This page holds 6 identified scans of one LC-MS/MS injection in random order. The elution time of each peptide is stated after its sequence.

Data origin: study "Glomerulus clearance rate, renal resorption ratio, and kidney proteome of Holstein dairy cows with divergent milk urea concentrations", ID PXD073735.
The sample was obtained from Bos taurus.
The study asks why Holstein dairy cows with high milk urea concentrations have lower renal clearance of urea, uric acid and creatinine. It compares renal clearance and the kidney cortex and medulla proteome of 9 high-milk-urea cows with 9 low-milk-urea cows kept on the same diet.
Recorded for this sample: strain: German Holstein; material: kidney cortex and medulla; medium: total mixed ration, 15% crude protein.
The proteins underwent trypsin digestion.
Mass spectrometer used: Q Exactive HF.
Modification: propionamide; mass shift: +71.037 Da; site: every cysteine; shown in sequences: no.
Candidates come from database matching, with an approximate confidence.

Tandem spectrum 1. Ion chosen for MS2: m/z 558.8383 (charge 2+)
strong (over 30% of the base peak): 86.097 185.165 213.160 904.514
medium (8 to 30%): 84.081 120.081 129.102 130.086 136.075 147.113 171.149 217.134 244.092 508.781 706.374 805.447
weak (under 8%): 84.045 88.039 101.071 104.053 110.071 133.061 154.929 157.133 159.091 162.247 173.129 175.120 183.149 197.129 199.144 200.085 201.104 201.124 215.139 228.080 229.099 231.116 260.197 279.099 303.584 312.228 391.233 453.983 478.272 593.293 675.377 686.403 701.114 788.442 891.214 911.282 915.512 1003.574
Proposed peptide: IVVVLDSMIK
ID confidence: very high, 99%
Peaks accounted for:
84.081  Imm-K-NH3
86.097  Imm-L/I
88.039  Imm-D
104.053  Imm-M
129.102  y1-H2O
130.086  y1-NH3
147.113  y1
171.149  internal VV-CO
185.165  a2
199.144  internal VV
213.160  b2
260.197  y2
312.228  b3
391.233  y3
478.272  y4
593.293  y5
706.374  y6
805.447  y7
904.514  y8
1003.574  y9
Recorded at 66.3 min

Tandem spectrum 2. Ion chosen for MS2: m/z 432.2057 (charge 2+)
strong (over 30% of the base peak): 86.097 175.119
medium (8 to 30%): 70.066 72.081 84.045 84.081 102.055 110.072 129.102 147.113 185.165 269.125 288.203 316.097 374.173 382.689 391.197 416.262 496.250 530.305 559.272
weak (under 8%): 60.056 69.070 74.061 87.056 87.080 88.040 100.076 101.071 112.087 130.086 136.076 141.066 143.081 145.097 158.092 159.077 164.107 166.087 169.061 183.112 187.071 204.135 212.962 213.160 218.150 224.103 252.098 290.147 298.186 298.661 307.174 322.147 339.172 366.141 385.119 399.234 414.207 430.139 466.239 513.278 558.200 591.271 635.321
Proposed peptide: EGM[Oxidation]NQLR
ID confidence: very high, 99%
Peaks accounted for:
84.045  Imm-E-H2O
86.097  Imm-L/I
87.056  Imm-N
101.071  Imm-Q
102.055  a1
112.087  Imm-R-NH3
158.092  y1-NH3
159.077  a2
169.061  b2-H2O
175.119  y1
187.071  b2
288.203  y2
307.174  y5-CH4SO++
316.097  b3-H2O
339.172  y5++
399.234  y3-NH3
416.262  y3
430.139  b4-H2O
513.278  y4-NH3
530.305  y4
558.200  b5-H2O
Recorded at 9.6 min

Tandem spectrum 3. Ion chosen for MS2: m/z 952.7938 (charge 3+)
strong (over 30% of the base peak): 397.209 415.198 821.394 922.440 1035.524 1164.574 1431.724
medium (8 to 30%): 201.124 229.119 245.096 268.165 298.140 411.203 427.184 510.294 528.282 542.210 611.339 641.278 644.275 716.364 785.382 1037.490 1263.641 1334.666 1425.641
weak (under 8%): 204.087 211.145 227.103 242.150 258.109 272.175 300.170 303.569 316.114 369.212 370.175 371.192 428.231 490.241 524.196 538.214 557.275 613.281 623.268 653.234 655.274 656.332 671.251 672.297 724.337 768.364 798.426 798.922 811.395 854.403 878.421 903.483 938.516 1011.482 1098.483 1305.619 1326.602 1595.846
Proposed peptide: DIWIQEPEAEDVPAVEITPSFWER
ID confidence: very high, 99%
Peaks accounted for:
201.124  a2
227.103  internal EP
229.119  b2
242.150  internal IQ
258.109  internal QE
268.165  internal VPA
272.175  internal IW-CO
298.140  internal PEA
300.170  internal IW
316.114  internal AED
371.192  internal IQE
397.209  internal PAVE
411.203  y6++
415.198  b3
427.184  internal EPEA
428.231  internal WIQ
490.241  y3
510.294  internal PAVEI
528.282  b4
542.210  internal PEAED
557.275  internal WIQE
611.339  internal PAVEIT
641.278  internal PEAEDV
656.332  b5
716.364  y12++
724.337  y5
768.364  b6-NH3
785.382  b6
821.394  y6
922.440  y7
1011.482  b8
1035.524  y8
1164.574  y9
1263.641  y10
1305.619  y22-H2O++
1326.602  b11
1334.666  y11
1425.641  b12
1431.724  y12
Recorded at 83.1 min

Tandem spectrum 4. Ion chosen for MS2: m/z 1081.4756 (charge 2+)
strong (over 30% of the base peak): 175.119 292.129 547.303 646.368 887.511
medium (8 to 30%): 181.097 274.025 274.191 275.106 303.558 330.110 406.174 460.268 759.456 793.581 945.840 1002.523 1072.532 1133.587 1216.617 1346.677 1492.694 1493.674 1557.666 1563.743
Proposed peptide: YQNEAM[Oxidation]EM[Oxidation]MDQIVSWVR
ID confidence: high, 95%
Peaks accounted for:
175.119  y1
274.191  y2
275.106  b2-NH3
292.129  b2
406.174  b3
460.268  y3
547.303  y4
646.368  y5
759.456  y6
887.511  y7
1002.523  y8
1133.587  y9
1216.617  y10-CH4SO
1492.694  y12-CH4SO
1563.743  y13-CH4SO
Recorded at 74.7 min

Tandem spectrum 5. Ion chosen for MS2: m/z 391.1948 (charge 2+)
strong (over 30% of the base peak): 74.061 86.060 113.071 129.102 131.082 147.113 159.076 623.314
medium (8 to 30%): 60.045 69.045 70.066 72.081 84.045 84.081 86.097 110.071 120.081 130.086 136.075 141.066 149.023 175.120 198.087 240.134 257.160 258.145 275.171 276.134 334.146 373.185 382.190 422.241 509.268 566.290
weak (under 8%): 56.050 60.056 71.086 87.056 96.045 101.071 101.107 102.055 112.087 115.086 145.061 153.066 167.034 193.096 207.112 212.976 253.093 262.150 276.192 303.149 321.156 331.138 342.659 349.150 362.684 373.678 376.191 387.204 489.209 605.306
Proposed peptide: GTGGSFQK
ID confidence: very high, 99%
Peaks accounted for:
60.045  Imm-S
74.061  Imm-T
84.045  Imm-Q-NH3
84.081  Imm-K-NH3
101.071  Imm-Q
101.107  Imm-K
120.081  Imm-F
129.102  y1-H2O
130.086  y1-NH3
131.082  a2
141.066  b2-H2O
145.061  internal GS
147.113  y1
159.076  b2
198.087  b3-H2O
257.160  y2-H2O
258.145  y2-NH3
275.171  y2
276.134  internal FQ
349.150  internal GGSF
362.684  y7++
382.190  parent-H2O++
422.241  y3
489.209  b6-H2O
509.268  y4
566.290  y5
605.306  y6-H2O
623.314  y6
Recorded at 8.9 min

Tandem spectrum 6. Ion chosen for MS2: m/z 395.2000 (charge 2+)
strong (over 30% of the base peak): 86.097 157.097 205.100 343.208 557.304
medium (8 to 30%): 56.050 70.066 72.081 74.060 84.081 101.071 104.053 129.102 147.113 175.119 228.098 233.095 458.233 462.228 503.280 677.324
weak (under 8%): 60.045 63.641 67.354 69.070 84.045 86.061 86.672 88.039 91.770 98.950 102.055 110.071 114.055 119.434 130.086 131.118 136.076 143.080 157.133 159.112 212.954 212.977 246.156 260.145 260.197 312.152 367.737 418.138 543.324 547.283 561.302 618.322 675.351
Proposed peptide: TMVDPAR
ID confidence: very high, 99%
Peaks accounted for:
70.066  Imm-P
72.081  Imm-V
74.060  a1
88.039  Imm-D
104.053  Imm-M
175.119  y1
205.100  a2
233.095  b2
246.156  y2
343.208  y3
458.233  y4
557.304  y5
Recorded at 18.7 min